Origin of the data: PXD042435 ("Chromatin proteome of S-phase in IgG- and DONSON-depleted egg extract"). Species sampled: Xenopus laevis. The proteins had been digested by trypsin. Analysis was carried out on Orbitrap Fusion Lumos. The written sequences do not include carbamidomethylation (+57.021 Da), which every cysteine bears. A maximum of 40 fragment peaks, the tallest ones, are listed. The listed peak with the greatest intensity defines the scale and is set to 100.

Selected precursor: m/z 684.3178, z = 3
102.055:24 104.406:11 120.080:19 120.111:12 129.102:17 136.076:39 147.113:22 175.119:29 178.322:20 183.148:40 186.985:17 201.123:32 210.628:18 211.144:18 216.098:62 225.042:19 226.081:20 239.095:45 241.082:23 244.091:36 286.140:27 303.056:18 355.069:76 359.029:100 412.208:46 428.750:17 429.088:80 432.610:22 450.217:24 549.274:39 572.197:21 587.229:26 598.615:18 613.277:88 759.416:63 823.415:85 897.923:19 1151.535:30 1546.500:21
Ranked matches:
1) EEDNVGLDLNEPIYM[Oxidation]QR (probable, 90%)
Elemental formula: C86H135N23O33S; Theoretical neutral mass: 2049.9313 Da; Share of listed intensity explained: 38%; Cleavages seen: 5 of 16; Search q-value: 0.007
Interpreted peaks:
y1: 175.12
y3: 450.22
y4: 613.28
y6: 823.42
y6++: 412.21
b5: 587.23
y4-CH4SO: 549.27
y6-CH4SO: 759.42
b2-H2O: 241.08
a1: 102.06
internal-GLD: 286.14
immonium Y: 136.08